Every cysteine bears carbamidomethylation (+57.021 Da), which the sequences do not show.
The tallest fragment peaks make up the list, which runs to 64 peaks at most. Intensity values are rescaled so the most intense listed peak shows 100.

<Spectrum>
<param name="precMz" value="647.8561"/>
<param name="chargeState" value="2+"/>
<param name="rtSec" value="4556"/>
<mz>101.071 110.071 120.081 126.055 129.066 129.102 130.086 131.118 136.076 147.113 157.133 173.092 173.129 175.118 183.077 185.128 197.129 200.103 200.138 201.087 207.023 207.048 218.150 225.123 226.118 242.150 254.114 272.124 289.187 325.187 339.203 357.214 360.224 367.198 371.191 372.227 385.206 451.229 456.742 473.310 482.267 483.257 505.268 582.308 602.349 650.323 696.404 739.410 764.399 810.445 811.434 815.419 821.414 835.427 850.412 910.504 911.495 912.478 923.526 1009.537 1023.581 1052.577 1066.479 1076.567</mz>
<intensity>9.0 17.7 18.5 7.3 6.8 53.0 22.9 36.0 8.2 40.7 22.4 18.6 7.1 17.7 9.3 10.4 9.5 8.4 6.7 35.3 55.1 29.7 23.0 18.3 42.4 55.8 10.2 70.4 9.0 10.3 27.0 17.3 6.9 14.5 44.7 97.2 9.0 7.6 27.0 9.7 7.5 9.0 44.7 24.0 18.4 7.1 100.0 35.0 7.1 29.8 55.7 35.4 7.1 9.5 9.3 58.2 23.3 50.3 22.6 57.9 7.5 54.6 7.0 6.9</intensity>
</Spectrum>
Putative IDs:
#1 IQELAHELAAAK at M+1 - 0.90
PTMs: none
Formula: C57H96N16O18
Monoisotopic mass: 1292.7089 Da
Intensity explained: 33%
Bond coverage: 10 of 11
Species: Homo sapiens
Neutral mass: 1293.698 Da (M+1 peak)
Stretches of unproven order: I1-Q2
Explained peaks: [(242.150, "b2"), (1052.577, "y10"), (129.102, "y1-H2O"), (371.191, "b3"), (147.113, "y1"), (739.410, "y7"), (810.445, "y8"), (582.308, "y11-NH3^2+"), (218.150, "y2"), (130.086, "y1-NH3"), (923.526, "y9"), (602.349, "y6"), (225.123, "b2-NH3"), (110.071, "imm H"), (473.310, "y5"), (289.187, "y3"), (101.071, "imm Q"), (385.206, "int ELAA"), (451.229, "int ELAH"), (821.414, "b7"), (360.224, "y4"), (1076.567, "b10"), (200.138, "y2-H2O")]

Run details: Sample organism: Homo sapiens. Recorded for this sample: strain: OVISE; material: cultured cells; genotype: ARID1A mutant with tet-inducible wild-type ARID1A; treatment: vehicle (DMSO); time: 96 h; medium: RPMI 1640 with 10% fetal calf serum. Digested with trypsin. Fragmentation by HCD.